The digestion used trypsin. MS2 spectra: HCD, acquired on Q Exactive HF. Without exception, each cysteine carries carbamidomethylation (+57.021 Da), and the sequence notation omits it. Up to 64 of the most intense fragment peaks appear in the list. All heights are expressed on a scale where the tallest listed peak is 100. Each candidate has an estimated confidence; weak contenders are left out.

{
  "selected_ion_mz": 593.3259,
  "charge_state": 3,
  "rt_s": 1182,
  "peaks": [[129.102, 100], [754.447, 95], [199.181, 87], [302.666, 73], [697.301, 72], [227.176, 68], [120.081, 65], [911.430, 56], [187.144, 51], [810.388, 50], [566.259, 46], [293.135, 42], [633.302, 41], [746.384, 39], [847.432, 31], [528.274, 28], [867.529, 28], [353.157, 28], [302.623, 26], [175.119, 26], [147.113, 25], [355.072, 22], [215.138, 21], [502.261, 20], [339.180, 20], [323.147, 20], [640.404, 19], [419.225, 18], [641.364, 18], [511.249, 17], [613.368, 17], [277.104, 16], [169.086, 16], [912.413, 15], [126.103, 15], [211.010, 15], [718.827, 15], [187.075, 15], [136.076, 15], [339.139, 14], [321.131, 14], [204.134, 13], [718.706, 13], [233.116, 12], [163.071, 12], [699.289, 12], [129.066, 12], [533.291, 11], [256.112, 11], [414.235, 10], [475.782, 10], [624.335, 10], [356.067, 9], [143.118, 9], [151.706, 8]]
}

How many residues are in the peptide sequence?
Residues: 16.

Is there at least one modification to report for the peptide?
Yes, the peptide carries oxidation on M12.

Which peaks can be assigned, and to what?
147.113 [y1+], 204.134 [y2+], 419.225 [y4+], 566.259 [y5+], 697.301 [y6+], 810.388 [y7+], 911.430 [y8+], 227.176 [b2+], 640.404 [b6+], 754.447 [b7+], 867.529 [b8+], 129.102 [y1-H2O+], 502.261 [y5-CH4SO+], 633.302 [y6-CH4SO+], 746.384 [y7-CH4SO+], 847.432 [y8-CH4SO+], 475.782 [b9-H2O++], 199.181 [a2+], 414.235 [int LKGD]

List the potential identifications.
ILLKGDNITLMM[Oxidation]NTGK (0.98)

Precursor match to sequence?
Against the calculated m/z of 593.3232, the error is +4.5 ppm.

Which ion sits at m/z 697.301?
What appears at m/z 697.301 is y6+, namely the last 6 residues (MMNTGK), charge 1+.